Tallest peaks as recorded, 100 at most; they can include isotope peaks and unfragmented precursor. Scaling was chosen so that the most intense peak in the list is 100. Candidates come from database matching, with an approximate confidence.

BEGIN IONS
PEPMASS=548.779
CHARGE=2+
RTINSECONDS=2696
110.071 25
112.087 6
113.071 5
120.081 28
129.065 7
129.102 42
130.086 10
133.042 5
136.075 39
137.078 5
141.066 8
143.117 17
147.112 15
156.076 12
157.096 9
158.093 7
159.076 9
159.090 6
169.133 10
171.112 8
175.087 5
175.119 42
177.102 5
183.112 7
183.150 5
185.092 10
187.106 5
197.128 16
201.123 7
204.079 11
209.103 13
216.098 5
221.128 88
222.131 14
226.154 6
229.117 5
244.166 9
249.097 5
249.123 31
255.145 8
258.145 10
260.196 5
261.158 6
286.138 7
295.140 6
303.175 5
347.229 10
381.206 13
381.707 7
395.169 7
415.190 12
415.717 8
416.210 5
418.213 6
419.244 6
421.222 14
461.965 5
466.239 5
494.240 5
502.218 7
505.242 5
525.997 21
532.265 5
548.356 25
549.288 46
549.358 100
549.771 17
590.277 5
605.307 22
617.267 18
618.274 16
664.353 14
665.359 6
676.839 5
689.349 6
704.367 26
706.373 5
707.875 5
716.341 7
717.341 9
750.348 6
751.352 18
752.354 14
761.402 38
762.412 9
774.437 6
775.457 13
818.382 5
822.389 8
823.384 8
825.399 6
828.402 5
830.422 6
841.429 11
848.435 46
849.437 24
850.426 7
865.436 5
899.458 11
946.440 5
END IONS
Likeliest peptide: TFSPSTESLK, 99%
PTMs: none
Elemental formula: C48H77N11O18
Theoretical neutral mass: 1095.5448 Da
Measured neutral mass: 1095.543 Da
Interpreted peaks:
120.08 Imm-F
129.10 y1-H2O
130.09 y1-NH3
147.11 y1
221.13 a2
222.13 a2 isotope
249.12 b2
260.20 y2
286.14 int(PST)
347.23 y3
381.21 y7^2
381.71 y7^2 isotope
415.72 y8-H2O^2
416.21 y8-NH3^2
664.35 y6
665.36 y6 isotope
761.40 y7
830.42 y8-H2O
848.44 y8
849.44 y8 isotope

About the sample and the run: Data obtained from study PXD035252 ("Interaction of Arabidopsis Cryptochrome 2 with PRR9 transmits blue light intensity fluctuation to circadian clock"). The biological source of the sample is Arabidopsis thaliana. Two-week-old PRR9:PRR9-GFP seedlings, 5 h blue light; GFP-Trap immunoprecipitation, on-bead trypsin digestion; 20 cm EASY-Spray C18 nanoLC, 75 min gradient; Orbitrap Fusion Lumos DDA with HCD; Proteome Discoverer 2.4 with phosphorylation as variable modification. The sample: genotype: PRR9:PRR9-GFP transgenic; material: seedlings; treatment: blue light 40 µmol m-2 s-1; time: 5 h blue light from ZT0 (ZT5); medium: MS medium with 3% sucrose; extract: GFP-Trap immunoprecipitation of PRR9-GFP, on-bead trypsin digest. Peptides were generated by digestion with trypsin. Instrument: Orbitrap Fusion Lumos, HCD.